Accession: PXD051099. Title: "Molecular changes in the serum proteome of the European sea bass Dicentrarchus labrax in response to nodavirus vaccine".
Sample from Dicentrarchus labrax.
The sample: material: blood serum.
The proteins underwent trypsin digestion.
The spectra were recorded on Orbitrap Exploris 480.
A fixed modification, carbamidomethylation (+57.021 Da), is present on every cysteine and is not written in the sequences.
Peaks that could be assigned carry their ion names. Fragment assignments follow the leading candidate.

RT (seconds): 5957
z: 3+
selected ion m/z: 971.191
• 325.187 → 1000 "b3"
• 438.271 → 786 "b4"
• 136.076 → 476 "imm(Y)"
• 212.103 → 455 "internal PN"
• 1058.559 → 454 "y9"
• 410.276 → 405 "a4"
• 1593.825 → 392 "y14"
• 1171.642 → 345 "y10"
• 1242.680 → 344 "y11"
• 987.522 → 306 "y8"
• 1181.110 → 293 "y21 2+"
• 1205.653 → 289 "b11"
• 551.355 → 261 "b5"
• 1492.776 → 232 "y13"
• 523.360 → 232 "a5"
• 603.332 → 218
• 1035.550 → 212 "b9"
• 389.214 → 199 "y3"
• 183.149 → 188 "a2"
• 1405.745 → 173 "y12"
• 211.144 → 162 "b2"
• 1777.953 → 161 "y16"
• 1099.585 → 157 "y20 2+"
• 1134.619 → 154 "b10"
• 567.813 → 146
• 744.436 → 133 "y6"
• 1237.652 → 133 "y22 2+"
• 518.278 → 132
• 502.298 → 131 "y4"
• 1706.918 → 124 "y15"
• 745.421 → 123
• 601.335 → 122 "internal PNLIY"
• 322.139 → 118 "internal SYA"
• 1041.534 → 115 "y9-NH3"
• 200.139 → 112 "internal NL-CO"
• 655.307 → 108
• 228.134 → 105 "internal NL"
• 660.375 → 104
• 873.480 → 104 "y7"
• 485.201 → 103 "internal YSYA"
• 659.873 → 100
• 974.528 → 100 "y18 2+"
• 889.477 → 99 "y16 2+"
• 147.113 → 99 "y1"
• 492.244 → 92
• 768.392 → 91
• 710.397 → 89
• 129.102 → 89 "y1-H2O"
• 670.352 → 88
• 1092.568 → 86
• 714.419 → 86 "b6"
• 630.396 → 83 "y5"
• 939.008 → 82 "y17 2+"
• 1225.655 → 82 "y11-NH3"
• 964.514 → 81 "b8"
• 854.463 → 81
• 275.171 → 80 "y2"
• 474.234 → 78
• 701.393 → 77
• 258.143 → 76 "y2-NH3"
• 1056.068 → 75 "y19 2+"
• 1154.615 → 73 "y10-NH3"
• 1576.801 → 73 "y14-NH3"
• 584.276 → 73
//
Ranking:
- LPNLIYSYAVAITSYALANENKLNQK: probable, 95%
Modifications: none; Theoretical neutral mass: 2910.5491 Da; Explained intensity: 86%; Backbone bonds with an ion: 24 of 25